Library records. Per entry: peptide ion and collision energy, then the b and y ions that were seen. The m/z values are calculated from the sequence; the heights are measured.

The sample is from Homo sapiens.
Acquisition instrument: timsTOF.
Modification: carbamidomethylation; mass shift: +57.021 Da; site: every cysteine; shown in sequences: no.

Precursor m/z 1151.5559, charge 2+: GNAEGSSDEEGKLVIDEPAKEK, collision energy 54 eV
404.250 100 y3+
475.287 89 y4+
516.205 33 b6+
572.340 62 y5+
701.383 62 y6+
718.264 73 b8+
816.410 52 y7+
929.494 63 y8+
976.349 66 b10+
1028.562 61 y9+
1141.646 63 y10+
1161.465 33 b12+

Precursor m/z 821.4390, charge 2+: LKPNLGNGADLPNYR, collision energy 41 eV
452.225 22 y3+
549.278 100 y4+
623.388 29 b6+
662.362 23 y5+
777.389 26 y6+
848.426 31 y7+
905.448 17 y8+
1076.512 29 y10+

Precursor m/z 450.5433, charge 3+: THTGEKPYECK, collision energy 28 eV
307.143 82 y2+
340.162 63 b3+
348.655 67 y5++
397.183 92 b4+
436.186 61 y3+
526.226 33 b5+
556.258 100 y9++
599.249 73 y4+
654.321 35 b6+
696.302 84 y5+
824.397 16 y6+

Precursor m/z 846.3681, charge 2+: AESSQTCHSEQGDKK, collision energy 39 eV
275.208 96 y2+
390.235 17 y3+
575.315 40 y5+
704.357 100 y6+
791.389 62 y7+
901.347 69 b8+
928.448 82 y8+
1088.479 94 y9+
1117.422 100 b10+

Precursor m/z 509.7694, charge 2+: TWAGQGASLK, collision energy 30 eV
288.134 51 b2+
347.229 30 y3+
418.266 25 y4+
475.287 31 y5+
603.346 33 y6+
660.367 52 y7+
731.405 100 y8+
917.484 48 y9+

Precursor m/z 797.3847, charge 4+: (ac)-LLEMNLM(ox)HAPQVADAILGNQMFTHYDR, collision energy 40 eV
419.696 52 y6++
453.209 56 y3+
485.216 40 y7++
590.268 29 y4+
634.777 36 y10++
643.312 34 b5+
691.316 37 y5+
691.320 100 y11++
718.357 40 b12++
783.380 48 y13++
838.384 29 y6+
840.894 37 y14++
876.412 45 y15++
903.431 12 b7+
903.450 56 b16++
969.425 14 y7+
989.976 25 y17++
1038.502 31 y18++
1268.548 26 y10+

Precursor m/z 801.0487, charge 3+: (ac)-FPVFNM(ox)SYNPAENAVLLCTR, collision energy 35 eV
331.686 24 y5++
436.197 65 y3+
549.281 48 y4+
622.327 77 y11++
662.365 100 y5+
761.434 32 y6+
832.471 19 y7+
946.514 40 y8+
1075.556 37 y9+

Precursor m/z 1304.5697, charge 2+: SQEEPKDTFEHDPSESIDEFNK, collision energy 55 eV
537.267 68 y4+
652.294 12 y5+
814.358 38 b7+
1068.484 100 y9+
1165.537 31 y10+

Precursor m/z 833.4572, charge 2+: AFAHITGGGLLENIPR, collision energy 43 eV
272.172 44 y2+
385.256 35 y3+
427.209 65 b4+
499.299 25 y4+
540.293 50 b5+
628.341 29 y5+
641.341 74 b6+
698.362 11 b7+
741.425 58 y6+
755.383 33 b8+
812.405 63 b9+
911.531 37 y8+
968.552 48 y9+
1025.574 76 y10+
1038.573 5 b11+
1126.621 100 y11+
1239.706 71 y12+
1281.659 6 b13+
1394.743 32 b14+